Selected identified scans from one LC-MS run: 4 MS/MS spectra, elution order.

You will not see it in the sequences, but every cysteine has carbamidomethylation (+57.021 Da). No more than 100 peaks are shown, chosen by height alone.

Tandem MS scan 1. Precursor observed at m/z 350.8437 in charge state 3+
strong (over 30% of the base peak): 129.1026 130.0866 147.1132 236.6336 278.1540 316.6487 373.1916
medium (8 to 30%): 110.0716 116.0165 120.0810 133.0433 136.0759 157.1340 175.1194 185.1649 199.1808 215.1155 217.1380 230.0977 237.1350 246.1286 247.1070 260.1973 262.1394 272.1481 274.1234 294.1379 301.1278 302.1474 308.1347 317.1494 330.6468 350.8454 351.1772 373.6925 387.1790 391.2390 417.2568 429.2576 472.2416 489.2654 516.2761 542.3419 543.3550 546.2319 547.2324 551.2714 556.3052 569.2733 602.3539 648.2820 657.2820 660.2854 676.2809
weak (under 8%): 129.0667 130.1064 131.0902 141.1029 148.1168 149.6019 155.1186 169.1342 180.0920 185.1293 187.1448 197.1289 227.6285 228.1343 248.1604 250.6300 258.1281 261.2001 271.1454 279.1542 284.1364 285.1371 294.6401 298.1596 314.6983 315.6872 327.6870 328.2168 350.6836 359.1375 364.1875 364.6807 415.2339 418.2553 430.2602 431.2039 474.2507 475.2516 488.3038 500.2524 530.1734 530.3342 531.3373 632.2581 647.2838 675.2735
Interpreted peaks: 147.1132 y1 +K, 278.1540 y2 +M, 391.2390 y3 +I, 551.2714 y4 +C, 500.2524 b4, 250.6300 b4++, 660.2854 b5 +C, 330.6468 b5++, 129.1026 y1-H2O, 130.0866 y1-NH3, 258.1281 b2-H2O, 350.8454 precursor+++, 133.0433 imm. C(cam), 130.1064 y1-H2O M+1, 131.0902 y1-NH3 M+1, 148.1168 y1 M+1, 279.1542 y2 M+1, 351.1772 precursor+++ M+1
Best candidate: M(ox)KE(-h2o)LCIMK [0.85] or something else [0.15]

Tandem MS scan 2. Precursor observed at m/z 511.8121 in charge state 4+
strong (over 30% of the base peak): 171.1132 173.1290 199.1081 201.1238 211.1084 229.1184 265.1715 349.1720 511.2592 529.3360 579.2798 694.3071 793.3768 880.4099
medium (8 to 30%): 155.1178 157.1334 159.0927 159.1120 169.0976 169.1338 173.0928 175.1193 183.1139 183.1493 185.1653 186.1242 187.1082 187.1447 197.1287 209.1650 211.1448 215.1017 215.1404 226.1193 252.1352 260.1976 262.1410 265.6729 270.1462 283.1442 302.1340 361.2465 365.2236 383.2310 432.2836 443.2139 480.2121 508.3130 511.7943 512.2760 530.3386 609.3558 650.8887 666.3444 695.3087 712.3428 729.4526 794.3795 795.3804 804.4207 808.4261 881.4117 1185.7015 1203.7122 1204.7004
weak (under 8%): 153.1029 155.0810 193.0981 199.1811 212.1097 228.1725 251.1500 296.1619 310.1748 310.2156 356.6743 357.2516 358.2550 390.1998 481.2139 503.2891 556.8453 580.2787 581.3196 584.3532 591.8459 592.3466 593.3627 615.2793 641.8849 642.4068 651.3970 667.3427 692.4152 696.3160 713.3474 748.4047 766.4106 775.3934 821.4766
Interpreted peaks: 260.1976 y2 +LK, 361.2465 y3 +T, 432.2836 y4 +A, 529.3360 y5 +P, 265.1715 y5++, 729.4526 y7 +SI, 591.8459 y12++, 199.1081 b2 +TP, 296.1619 b3 +P, 508.3130 b5 +IV, 171.1132 a2, 252.1352 int. PAT-H2O, 270.1462 int. PAT, 310.2156 int. PIV, 383.2310 int. IPAT, 265.6729 y5++ M+1, 530.3386 y5 M+1, 592.3466 y12++ M+1
Best candidate: TPPIVKPKPPSATSIPATLK picked at isotope +1 [0.99]

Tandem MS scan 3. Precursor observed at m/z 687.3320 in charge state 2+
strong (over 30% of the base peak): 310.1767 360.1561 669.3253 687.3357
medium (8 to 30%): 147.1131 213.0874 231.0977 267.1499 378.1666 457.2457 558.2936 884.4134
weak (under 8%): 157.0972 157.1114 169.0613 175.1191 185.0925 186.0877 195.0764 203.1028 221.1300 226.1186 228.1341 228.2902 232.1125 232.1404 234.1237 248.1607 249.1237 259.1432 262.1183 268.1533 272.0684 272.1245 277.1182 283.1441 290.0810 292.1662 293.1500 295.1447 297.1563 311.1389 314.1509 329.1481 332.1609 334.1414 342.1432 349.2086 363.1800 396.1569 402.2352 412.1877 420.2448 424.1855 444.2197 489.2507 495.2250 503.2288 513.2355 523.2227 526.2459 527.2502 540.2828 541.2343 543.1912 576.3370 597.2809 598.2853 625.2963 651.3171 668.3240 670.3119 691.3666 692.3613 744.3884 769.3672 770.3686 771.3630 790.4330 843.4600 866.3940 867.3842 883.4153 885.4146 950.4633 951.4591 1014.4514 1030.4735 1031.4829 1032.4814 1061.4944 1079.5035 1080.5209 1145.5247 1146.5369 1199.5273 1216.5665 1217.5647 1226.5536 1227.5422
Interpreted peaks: 175.1191 y1 +R, 232.1404 y2 +G, 363.1800 y3 +M, 526.2459 y4 +Y, 597.2809 y5 +A, 668.3240 y6 +A, 769.3672 y7 +T, 883.4153 y8 +N, 1030.4735 y9 +F, 157.0972 b2 +GV, 228.1341 b3 +A, 489.2507 b5 +NF, 866.3940 y8-NH3, 527.2502 y4 M+1, 598.2853 y5 M+1, 669.3253 y6 M+1, 770.3686 y7 M+1, 884.4134 y8 M+1, 885.4146 y8 M+2, 1031.4829 y9 M+1, 1032.4814 y9 M+2
Best candidate: GVANFNTAAYMGR picked at isotope +2 [0.85] or something else [0.15]

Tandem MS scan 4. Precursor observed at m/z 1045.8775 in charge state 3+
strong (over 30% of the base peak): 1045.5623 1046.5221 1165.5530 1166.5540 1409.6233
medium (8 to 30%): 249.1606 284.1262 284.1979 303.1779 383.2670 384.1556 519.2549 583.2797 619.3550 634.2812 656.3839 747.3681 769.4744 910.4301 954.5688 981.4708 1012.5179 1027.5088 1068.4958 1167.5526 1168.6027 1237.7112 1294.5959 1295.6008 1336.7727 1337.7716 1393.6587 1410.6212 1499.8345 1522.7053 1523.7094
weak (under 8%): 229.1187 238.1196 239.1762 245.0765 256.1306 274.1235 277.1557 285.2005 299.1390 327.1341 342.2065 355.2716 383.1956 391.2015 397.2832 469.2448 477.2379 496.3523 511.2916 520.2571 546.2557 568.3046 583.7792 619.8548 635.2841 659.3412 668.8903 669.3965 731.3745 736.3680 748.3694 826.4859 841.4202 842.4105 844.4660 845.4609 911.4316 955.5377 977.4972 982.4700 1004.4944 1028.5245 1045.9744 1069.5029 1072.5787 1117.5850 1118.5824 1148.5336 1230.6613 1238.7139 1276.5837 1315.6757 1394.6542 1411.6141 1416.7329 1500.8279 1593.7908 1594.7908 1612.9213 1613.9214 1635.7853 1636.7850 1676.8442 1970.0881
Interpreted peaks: 303.1779 y2 +QR, 519.2549 y4 +SE, 634.2812 y5 +D, 747.3681 y6 +L, 910.4301 y7 +Y, 981.4708 y8 +A, 1068.4958 y9 +S, 1165.5530 y10 +P, 583.2797 y10++, 1294.5959 y11 +E, 1409.6233 y12 +D, 1522.7053 y13 +I, 1635.7853 y14 +L, 1012.5179 y27+++, 284.1979 b3 +VAL, 383.2670 b4 +V, 496.3523 b5 +L, 656.3839 b6 +C, 769.4744 b7 +L, 826.4859 b8 +G, 1237.7112 b12, 619.3550 b12++, 1336.7727 b13 +V, 668.8903 b13++, 1499.8345 b14 +Y, 1612.9213 b15 +L, 1970.0881 b18 +IDE, 1416.7329 b26++, 1148.5336 y10-NH3, 1276.5837 y11-H2O, 355.2716 a4, 229.1187 int. ID, 238.1196 int. PSA-H2O, 245.0765 int. DE, 249.1606 int. YL-CO, 256.1306 int. PSA, 274.1235 int. LC, 277.1557 int. YL, 284.1262 int. PAD, 342.2065 int. LID, 383.1956 int. PADV, 397.2832 int. ALVL, 546.2557 int. PADVY, 659.3412 int. PADVYL, 285.2005 b3 M+1, 520.2571 y4 M+1, 583.7792 y10++ M+1, 619.8548 b12++ M+1, 635.2841 y5 M+1, 669.3965 b13++ M+1, 748.3694 y6 M+1, 911.4316 y7 M+1, 982.4700 y8 M+1, 1069.5029 y9 M+1, 1166.5540 y10 M+1, 1167.5526 y10 M+2, 1238.7139 b12 M+1, 1295.6008 y11 M+1, 1337.7716 b13 M+1, 1410.6212 y12 M+1, 1411.6141 y12 M+2, 1500.8279 b14 M+1, 1523.7094 y13 M+1, 1613.9214 b15 M+1, 1636.7850 y14 M+1
Best candidate: VALVLCLGKPADVYLIDEPSAYLDSEQR picked at isotope +1 [0.99]

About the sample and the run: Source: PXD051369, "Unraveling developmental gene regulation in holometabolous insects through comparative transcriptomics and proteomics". Species of origin: Bombyx mori. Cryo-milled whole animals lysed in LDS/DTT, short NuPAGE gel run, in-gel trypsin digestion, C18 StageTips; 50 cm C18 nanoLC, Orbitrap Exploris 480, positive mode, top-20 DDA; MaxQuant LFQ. Conditions of this sample: material: whole animal; time: pupa, day 3 post-pupation; stage: pupa. Peptides were produced with trypsin as the protease. MS instrument: Orbitrap Exploris 480 | fragmentation: HCD.